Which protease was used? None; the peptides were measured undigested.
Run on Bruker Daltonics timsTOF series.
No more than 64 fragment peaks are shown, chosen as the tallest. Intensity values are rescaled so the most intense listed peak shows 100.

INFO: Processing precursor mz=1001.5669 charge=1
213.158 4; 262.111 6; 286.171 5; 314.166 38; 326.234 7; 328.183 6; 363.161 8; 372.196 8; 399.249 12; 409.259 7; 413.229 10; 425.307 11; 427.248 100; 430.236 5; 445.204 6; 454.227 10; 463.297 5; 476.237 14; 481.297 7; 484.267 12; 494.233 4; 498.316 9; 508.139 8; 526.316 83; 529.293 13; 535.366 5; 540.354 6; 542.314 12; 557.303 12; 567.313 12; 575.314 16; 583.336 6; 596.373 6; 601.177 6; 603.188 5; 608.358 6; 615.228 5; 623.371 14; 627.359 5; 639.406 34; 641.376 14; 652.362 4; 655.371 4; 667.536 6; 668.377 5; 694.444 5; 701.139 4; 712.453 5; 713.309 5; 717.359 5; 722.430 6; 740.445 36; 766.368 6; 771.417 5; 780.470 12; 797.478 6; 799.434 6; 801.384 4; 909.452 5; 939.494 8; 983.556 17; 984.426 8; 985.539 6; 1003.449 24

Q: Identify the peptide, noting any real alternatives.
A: DVVIVLTGW
How sure: confident

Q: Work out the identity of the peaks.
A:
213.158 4 int VI; 262.111 6 y2; 286.171 5 a3; 314.166 38 b3; 326.234 7 int IVL; 328.183 6 ?; 363.161 8 y3; 372.196 8 ?; 399.249 12 a4; 409.259 7 ?; 413.229 10 ?; 425.307 11 int VIVL; 427.248 100 b4; 430.236 5 ?; 445.204 6 ?; 454.227 10 ?; 463.297 5 ?; 476.237 14 y4; 481.297 7 ?; 484.267 12 ?; 494.233 4 ?; 498.316 9 a5; 508.139 8 ?; 526.316 83 b5; 529.293 13 ?; 535.366 5 ?; 540.354 6 ?; 542.314 12 ?; 557.303 12 y5-18; 567.313 12 ?; 575.314 16 y5; 583.336 6 ?; 596.373 6 ?; 601.177 6 ?; 603.188 5 ?; 608.358 6 ?; 615.228 5 ?; 623.371 14 ?; 627.359 5 ?; 639.406 34 b6; 641.376 14 ?; 652.362 4 ?; 655.371 4 ?; 667.536 6 ?; 668.377 5 ?; 694.444 5 ?; 701.139 4 ?; 712.453 5 a7; 713.309 5 ?; 717.359 5 ?; 722.430 6 b7-18; 740.445 36 b7; 766.368 6 ?; 771.417 5 ?; 780.470 12 ?; 797.478 6 b8; 799.434 6 ?; 801.384 4 ?; 909.452 5 ?; 939.494 8 ?; 983.556 17 precursor-18; 984.426 8 ?; 985.539 6 ?; 1003.449 24 ?

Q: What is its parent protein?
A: Pyruvate kinase PKM (PKM, P14618), residues 507 to 515.

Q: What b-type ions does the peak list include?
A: b3, b4, b5, b6, b7 and b8.

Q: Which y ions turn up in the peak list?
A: y2, y3, y4 and y5.

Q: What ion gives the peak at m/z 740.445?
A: m/z 740.445 is b7: the first 7 residues (DVVIVLT), charge 1+.